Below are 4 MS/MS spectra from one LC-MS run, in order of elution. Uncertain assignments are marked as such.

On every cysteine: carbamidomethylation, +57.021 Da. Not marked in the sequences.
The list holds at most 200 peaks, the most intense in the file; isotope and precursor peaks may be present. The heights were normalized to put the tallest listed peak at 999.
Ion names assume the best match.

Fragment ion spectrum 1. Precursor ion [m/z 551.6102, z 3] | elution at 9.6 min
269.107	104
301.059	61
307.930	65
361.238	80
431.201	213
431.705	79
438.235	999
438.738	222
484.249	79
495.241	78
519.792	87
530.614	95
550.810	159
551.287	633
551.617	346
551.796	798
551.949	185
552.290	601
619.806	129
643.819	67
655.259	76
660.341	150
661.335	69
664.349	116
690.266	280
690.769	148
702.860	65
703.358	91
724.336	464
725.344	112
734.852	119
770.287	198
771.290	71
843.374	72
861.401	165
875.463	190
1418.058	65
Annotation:
664.349: y6
619.806: y11(2+)
734.852: y13(2+)
495.241: b9(2+)
661.335: y12-H2O(2+)
Best hit: AIETHATQHGM[Oxidation]SVVR 60%

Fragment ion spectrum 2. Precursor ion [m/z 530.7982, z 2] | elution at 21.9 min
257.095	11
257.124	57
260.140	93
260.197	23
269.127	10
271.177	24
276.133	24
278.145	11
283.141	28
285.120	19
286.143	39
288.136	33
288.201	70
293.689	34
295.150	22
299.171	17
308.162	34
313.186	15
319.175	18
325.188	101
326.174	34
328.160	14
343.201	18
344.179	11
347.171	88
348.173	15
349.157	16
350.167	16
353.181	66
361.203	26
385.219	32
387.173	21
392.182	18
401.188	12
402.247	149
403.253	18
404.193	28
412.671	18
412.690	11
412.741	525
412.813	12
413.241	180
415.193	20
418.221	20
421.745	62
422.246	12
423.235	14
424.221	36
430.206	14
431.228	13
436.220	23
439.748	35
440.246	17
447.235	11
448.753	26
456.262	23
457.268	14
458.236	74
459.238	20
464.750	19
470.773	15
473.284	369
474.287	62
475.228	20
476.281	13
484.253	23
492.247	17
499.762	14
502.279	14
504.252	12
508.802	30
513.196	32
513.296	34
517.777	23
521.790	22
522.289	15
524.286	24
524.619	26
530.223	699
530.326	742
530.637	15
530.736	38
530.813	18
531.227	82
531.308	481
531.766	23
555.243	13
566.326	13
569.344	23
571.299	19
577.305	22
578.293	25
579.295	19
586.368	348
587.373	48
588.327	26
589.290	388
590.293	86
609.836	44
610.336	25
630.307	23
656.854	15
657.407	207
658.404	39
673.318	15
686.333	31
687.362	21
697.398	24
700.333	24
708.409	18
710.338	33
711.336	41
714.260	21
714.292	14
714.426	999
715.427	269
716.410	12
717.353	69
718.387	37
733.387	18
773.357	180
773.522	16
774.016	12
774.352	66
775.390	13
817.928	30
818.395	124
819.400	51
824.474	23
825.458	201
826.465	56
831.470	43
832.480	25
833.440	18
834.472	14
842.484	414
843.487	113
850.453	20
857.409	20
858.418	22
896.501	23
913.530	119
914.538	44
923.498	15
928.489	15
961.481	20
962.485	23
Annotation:
288.201: y2
402.247: y3
473.284: y4
586.368: y5
293.689: y5(2+)
657.407: y6
714.426: y7
842.484: y8
421.745: y8(2+)
913.530: y9
347.171: b3
404.193: b4
475.228: b5
271.177: y2-NH3
385.219: y3-NH3
456.262: y4-NH3
569.344: y5-NH3
697.398: y7-NH3
825.458: y8-NH3
896.501: y9-NH3
448.753: y9-NH3(2+)
319.175: a3
447.235: a5
521.790: parent-H2O(2+)
257.124: int(AQG)
299.171: int(LAN)
313.186: int(GALA)
328.160: int(AQGA)
348.173: b3 13C
403.253: y3 13C
422.246: y8(2+) 13C
457.268: y4-NH3 13C
474.287: y4 13C
522.289: parent-H2O(2+) 13C
587.373: y5 13C
658.404: y6 13C
715.427: y7 13C
826.465: y8-NH3 13C
843.487: y8 13C
914.538: y9 13C
Best hit: FAQGALANLR 99%
Molecular formula: C47H77N15O13
Monoisotopic mass: 1059.5825 Da
Matched intensity: 41%

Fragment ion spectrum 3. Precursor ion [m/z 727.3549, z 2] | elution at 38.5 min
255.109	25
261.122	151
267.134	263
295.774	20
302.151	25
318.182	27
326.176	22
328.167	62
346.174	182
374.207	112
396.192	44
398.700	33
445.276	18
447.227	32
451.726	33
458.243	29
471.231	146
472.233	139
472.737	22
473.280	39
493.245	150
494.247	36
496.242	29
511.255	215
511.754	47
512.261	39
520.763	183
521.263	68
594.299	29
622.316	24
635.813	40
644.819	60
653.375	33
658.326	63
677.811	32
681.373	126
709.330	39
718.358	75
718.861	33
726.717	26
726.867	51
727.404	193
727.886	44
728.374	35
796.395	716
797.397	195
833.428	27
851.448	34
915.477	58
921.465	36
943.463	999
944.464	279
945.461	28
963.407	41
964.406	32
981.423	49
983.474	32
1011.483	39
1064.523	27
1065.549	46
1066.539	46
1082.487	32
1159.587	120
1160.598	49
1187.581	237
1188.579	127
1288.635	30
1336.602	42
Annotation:
267.134: y2
511.255: y4
658.326: y5
471.231: b4
681.373: b6
796.395: b7
398.700: b7(2+)
943.463: b8
520.763: b9(2+)
1187.581: b10
594.299: b10(2+)
1288.635: b11
644.819: b11(2+)
396.192: y3-H2O
493.245: y4-H2O
635.813: b11-H2O(2+)
653.375: a6
1159.587: a10
718.358: parent-H2O(2+)
328.167: int(PFT-H2O)
346.174: int(PFT)
494.247: y4-H2O 13C
512.261: y4 13C
521.263: b9(2+) 13C
718.861: parent-H2O(2+) 13C
797.397: b7 13C
944.464: b8 13C
945.461: b8 13C2
1160.598: a10 13C
1188.579: b10 13C
Best hit: RQGEPIDFPFTF 90%
Molecular formula: C69H96N16O19
Monoisotopic mass: 1452.7038 Da
Matched intensity: 73%

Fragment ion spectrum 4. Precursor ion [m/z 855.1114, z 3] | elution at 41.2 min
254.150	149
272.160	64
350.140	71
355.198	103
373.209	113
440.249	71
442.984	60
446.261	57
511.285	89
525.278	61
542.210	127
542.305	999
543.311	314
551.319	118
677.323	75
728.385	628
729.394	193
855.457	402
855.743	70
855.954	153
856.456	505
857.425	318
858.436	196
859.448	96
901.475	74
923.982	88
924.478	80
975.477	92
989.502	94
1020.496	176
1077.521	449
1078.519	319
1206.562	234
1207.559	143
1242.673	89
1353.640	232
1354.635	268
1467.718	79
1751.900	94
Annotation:
542.305: y5
728.385: y6
857.425: y7
1020.496: y8
1077.521: y9
1206.562: y10
1353.640: y11
677.323: y11(2+)
1751.900: y15
272.160: b3
373.209: b4
525.278: y5-NH3
254.150: b3-H2O
355.198: b4-H2O
543.311: y5 13C
729.394: y6 13C
1078.519: y9 13C
1207.559: y10 13C
1354.635: y11 13C
Best hit: ASITLTPQTLALFEGYEWPGNVR 90%
Molecular formula: C118H179N29O35
Monoisotopic mass: 2562.3118 Da
Matched intensity: 65%

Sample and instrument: Source species: Myxococcus xanthus DK 1622. Sample conditions: strain: DK1622 background; material: cells. Digestion of the proteins employed trypsin. Acquired on Orbitrap Exploris 480 with HCD.